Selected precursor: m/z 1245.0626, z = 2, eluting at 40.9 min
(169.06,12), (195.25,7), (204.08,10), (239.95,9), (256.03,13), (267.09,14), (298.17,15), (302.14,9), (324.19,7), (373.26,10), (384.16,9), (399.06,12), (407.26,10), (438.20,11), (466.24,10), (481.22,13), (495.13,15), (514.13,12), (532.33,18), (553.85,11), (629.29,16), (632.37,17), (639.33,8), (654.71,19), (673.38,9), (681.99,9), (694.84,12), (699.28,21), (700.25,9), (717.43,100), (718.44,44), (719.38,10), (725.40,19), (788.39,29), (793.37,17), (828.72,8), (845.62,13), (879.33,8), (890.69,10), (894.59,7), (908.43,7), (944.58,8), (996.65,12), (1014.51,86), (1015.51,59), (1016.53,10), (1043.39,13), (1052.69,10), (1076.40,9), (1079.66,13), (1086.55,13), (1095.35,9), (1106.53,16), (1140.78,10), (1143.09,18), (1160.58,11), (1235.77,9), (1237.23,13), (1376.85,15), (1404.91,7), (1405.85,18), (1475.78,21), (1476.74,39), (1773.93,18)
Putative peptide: FRENGSAGASQVEAAPEAPASEENA, 90%
Error: +0.2 ppm
Explained intensity: 40%
Backbone bonds with an ion: 6 of 24
From protein: Large ribosomal subunit protein uL3 (rplC, A9W4Q1)
Position in protein: 222-246
Species: Methylorubrum extorquens
Fragment annotation:
- y2, 204.08
- y7, 717.43
- y8, 788.39
- y10, 1014.51
- b9, 890.69
- b14, 1404.91
- b15, 1475.78
- y5-NH3, 532.33
- y7-H2O, 699.28
- b6-H2O, 673.38
- y7-H2O isotope, 700.25
- y7 isotope, 718.44
- y10 isotope, 1015.51

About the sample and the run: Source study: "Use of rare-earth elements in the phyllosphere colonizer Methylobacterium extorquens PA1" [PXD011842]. The sample was taken from Methylorubrum extorquens PA1. The sample: strain: PA1; material: bacterial cells. Protease for the digest: trypsin. Instrument: Orbitrap Fusion, HCD. The fragment scans are low resolution (about ±0.5 m/z).